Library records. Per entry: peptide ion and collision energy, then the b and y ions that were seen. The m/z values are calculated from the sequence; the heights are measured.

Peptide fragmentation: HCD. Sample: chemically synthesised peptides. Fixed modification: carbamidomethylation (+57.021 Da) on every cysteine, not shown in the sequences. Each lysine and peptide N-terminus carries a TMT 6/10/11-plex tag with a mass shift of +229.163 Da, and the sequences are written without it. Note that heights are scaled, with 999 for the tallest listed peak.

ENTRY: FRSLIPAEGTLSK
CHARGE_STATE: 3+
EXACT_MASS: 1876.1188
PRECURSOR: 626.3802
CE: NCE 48
# M/Z	intensity	annotation
463.308	999	y2
310.690	500	b3^2+
267.173	480	b2^2+
376.276	450	y1
367.232	330	b4^2+
576.392	280	y3
733.456	240	b4
734.461	220	y5
472.300	200	b6^2+
620.372	140	b3
377.239	130	b1
423.774	130	b5^2+
533.340	120	b2
846.540	120	b5
507.819	110	b7^2+
572.340	90	b8^2+
367.734	80	y5^2+
600.851	80	b9^2+
677.440	80	y4
572.842	70	y9^2+
863.504	60	y6
934.541	50	y7
1031.593	40	y8
1014.630	30	b7
1143.672	20	b8
1144.677	20	y9
943.593	10	b6
1200.694	10	b9

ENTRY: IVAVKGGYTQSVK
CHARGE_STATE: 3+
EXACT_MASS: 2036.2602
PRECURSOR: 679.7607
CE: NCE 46
# M/Z	intensity	annotation
376.276	999	y1
343.254	889	b1
513.360	689	b3
442.323	569	b2
612.428	300	b4
562.376	230	y3
475.344	180	y2
1068.589	140	y8
542.368	130	b7^2+
690.435	120	y4
485.347	110	b5^2+
791.482	110	y5
674.424	60	b9^2+
781.969	60	b11^2+

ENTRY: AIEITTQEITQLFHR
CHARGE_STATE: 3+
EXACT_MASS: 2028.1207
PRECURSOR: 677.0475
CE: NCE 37
# M/Z	intensity	annotation
543.334	999	b3
801.437	839	y6
656.418	799	b4
757.466	529	b5
1043.563	390	y8
914.521	380	y7
175.119	350	y1
700.389	310	y5
459.246	280	y3
572.330	270	y4
1115.615	210	b8
414.291	190	b2
858.513	190	b6
312.178	170	y2
1171.622	110	y9
301.207	90	b1
401.222	90	y6^2+
986.572	80	b7
1272.670	50	y10
457.764	30	y7^2+
522.285	30	y8^2+

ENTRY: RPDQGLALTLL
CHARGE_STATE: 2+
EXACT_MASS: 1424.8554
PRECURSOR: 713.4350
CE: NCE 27
# M/Z	intensity	annotation
591.346	999	b9^2+
647.888	979	b10^2+
540.822	350	b8^2+
598.351	320	b3
245.186	160	y2
484.280	150	b7^2+
828.519	80	y8
1080.636	80	b8
386.271	70	b1
1181.684	60	b9
346.234	50	y3
448.761	50	b6^2+
967.552	50	b7
896.515	30	b6
459.318	20	y4
726.410	20	b4
132.102	10	y1
1040.599	10	y10
1294.768	10	b10